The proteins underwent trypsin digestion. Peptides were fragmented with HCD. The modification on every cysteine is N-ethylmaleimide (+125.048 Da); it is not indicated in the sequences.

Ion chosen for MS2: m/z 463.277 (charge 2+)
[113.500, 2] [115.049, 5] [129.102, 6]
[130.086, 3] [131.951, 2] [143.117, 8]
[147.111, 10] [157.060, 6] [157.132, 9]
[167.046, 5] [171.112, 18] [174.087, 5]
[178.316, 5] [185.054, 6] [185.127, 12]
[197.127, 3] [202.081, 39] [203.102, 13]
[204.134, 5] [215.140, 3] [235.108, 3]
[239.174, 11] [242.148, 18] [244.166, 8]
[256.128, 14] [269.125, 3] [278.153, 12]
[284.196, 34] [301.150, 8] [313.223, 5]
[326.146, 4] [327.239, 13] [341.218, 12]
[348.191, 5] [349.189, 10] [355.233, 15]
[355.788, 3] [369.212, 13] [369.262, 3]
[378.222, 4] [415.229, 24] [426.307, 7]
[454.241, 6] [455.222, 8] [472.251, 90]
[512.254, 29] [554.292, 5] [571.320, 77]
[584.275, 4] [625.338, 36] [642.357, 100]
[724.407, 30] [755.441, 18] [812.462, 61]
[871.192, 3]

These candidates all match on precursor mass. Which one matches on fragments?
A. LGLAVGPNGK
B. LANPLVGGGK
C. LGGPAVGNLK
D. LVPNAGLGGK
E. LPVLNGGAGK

LGLAVGPNGK, listed as A. How many b and y ions match? 12 for A, 4 for B, 5 for C, 3 for D and 3 for E.

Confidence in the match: very strong, 99%
Peak labels:
y1-H2O: 129.102
y1-NH3: 130.086
a2: 143.117
y1: 147.111
internal-LA-CO: 157.132
b2: 171.112
internal-LA: 185.127
y2: 204.134
internal-GLA: 242.148
internal-GPN: 269.125
b3: 284.196
y3-NH3: 301.150
internal-GPNG: 326.146
a4: 327.239
internal-GLAV: 341.218
b4: 355.233
y8++: 378.222
y4: 415.229
y5-NH3: 455.222
y5: 472.251
y6-NH3: 554.292
y6: 571.320
y7-NH3: 625.338
y7: 642.357
y8: 755.441
y9: 812.462